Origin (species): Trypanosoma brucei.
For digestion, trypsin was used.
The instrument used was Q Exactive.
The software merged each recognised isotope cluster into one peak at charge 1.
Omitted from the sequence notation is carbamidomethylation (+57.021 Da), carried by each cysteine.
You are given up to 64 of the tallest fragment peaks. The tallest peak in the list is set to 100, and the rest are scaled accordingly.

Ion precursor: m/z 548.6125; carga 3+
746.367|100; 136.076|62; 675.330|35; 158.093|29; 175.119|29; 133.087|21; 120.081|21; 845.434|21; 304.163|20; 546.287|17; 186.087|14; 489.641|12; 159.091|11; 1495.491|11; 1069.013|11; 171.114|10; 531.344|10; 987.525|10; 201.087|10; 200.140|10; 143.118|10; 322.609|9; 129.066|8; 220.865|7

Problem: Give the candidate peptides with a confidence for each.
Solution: NAISEAAAAVAELEER
Certainty: almost certain

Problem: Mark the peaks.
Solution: 175.12 = y1; 304.16 = y2; 546.29 = y4; 675.33 = y5; 746.37 = y6; 845.43 = y7; 186.09 = b2; 158.09 = a2; 143.12 = AV-CO internal; 171.11 = AV internal; 201.09 = EA internal

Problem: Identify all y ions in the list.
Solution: y1, y2, y4, y5, y6 and y7.

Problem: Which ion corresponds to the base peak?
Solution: mz=746.367; ion=y6; description=the last 6 residues (AELEER), charge 1+

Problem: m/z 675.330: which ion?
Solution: The peak at m/z 675.330 is assigned to y5, which represents the last 5 residues (ELEER), charge 1+.

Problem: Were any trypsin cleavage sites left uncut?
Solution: It has none.